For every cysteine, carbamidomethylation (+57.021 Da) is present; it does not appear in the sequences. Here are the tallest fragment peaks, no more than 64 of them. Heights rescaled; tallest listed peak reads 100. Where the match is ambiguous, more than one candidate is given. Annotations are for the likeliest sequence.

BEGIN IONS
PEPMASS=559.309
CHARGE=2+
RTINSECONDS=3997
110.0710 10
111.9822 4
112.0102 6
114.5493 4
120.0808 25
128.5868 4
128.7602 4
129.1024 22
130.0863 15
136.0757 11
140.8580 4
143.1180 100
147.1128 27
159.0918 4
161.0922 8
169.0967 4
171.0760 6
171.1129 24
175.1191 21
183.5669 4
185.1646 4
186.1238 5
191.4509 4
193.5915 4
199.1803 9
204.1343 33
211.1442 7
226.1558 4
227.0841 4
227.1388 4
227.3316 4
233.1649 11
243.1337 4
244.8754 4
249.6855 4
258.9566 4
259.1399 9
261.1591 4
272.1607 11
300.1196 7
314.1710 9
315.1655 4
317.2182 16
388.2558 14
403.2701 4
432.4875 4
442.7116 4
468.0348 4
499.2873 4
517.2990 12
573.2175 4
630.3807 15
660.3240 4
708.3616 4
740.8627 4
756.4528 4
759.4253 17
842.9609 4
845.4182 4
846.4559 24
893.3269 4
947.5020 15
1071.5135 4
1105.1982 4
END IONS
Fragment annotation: 147.1128 y1 +K; 204.1343 y2 +G; 317.2182 y3 +L; 388.2558 y4 +A; 517.2990 y5 +Q[+0.9840]; 630.3807 y6 +L; 759.4253 y7 +E; 846.4559 y8 +S; 947.5020 y9 +T; 171.1129 b2 +GL; 272.1607 b3 +T; 129.1024 y1-H2O; 130.0863 y1-NH3; 186.1238 y2-H2O; 143.1180 a2; 243.1337 EL internal; 314.1710 LQ[+0.9840]A internal
Suggested sequence: GLTSELQ[+0.9840]ALGK, 99%
Modifications: deamidation on Q7
Formula: C48H84N12O18
Theoretical neutral mass: 1116.6027 Da
Cleavages seen: 9 of 10
From protein: 17-beta-hydroxysteroid dehydrogenase 13 (HSD17B13, Q7Z5P4)
Residues: 198-208

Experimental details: The sample under study is from Homo sapiens. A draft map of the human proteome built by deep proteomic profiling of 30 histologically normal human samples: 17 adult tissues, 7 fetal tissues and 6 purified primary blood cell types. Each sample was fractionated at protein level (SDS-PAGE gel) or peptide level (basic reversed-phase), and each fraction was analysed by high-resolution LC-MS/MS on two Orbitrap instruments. Sample conditions: clinical group: histologically normal; time: adult; material: liver; extract: basic reversed-phase peptide fractionation; method: basic reversed-phase fractionation, LTQ Orbitrap Elite; fraction: 07. The proteins underwent trypsin digestion. Precursors were fragmented using HCD.